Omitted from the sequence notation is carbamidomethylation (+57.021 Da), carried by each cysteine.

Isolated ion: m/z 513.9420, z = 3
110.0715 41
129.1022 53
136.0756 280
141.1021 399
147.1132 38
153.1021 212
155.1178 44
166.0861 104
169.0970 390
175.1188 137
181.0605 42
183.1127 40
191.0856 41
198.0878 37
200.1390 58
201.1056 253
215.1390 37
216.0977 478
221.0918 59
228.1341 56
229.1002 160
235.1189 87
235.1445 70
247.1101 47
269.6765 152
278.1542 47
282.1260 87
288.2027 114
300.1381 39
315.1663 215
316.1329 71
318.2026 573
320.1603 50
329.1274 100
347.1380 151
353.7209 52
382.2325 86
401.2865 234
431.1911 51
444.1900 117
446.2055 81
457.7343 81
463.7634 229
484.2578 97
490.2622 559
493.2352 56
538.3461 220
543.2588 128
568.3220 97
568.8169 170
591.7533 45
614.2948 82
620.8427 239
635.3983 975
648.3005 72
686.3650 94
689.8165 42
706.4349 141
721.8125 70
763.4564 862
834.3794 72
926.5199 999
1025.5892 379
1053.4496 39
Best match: APMSQVYGAPHLLR 0.99
Calculated mass: 1538.8028 Da
Error: +0.9 ppm
Matched intensity: 87%
Observed mass: 1538.804 Da
Order taken from the database: S4-Q5
Peak annotations:
926.52: y8
635.40: y5
763.46: y7
318.20: y5^2+
490.26: y13^3+
216.10: internal SQ
141.10: a2
169.10: b2
1025.59: y9
136.08: imm. Y
201.11: internal PM-CO
620.84: y11^2+
401.29: y3
463.76: y8^2+
538.35: y4
315.17: internal SQV
568.82: y10-NH3^2+
229.10: internal PM
269.68: y4^2+
347.14: internal MSQ
706.43: y6
175.12: y1
543.26: internal PMSQV
444.19: internal PMSQ
288.20: y2
329.13: internal MSQ-H2O
686.37: y12^2+
282.13: b3-H2O
235.12: internal PH
382.23: y7^2+
614.29: b6
446.21: internal MSQV
834.38: b8
316.13: internal PMS
221.09: internal YG
200.14: internal QV-CO
228.13: internal QV
353.72: y6^2+
320.16: internal VYG
110.07: imm. H
300.14: b3
198.09: internal SQ-H2O

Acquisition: Sample: Homo sapiens. The spectra were recorded with HCD fragmentation.